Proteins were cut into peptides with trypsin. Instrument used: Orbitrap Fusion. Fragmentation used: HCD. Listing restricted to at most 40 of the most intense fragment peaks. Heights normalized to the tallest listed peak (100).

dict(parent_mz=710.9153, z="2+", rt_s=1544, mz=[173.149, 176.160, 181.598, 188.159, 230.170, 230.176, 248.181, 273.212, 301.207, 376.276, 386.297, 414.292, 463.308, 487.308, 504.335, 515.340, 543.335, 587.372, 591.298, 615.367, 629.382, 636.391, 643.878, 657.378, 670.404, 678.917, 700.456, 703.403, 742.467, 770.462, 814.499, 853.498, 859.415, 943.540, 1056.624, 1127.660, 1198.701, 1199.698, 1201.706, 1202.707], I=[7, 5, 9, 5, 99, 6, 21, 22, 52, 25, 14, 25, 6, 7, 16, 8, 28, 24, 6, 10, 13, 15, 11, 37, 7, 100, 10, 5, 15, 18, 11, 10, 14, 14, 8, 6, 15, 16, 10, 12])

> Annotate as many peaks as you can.
intact tag (230.170) | a1 (273.212) | b1 (301.207) | y1 (376.276) | a2 (386.297) | b2 (414.292) | y2-NH3 (487.308) | y2 (504.335) | a3 (515.340) | b3 (543.335) | y3-CH4SO (587.372) | a4 (629.382) | b4 (657.378) | precursor-CH4SO(2+) (678.917) | y4-CH4SO (700.456) | a5 (742.467) | b5 (770.462) | y5-CH4SO (814.499) | b6-CH4SO (853.498) | y6-CH4SO (943.540) | y7-CH4SO (1056.624)

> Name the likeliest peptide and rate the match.
(tmt)-AIENLM(ox)QK(tmt) (prob. 99%)

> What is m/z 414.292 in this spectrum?
That's b2 at m/z 414.292, in other words the first 2 residues (AI), charge 1+.

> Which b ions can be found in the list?
b1, b2, b3, b4 and b5.

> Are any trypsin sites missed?
It has none.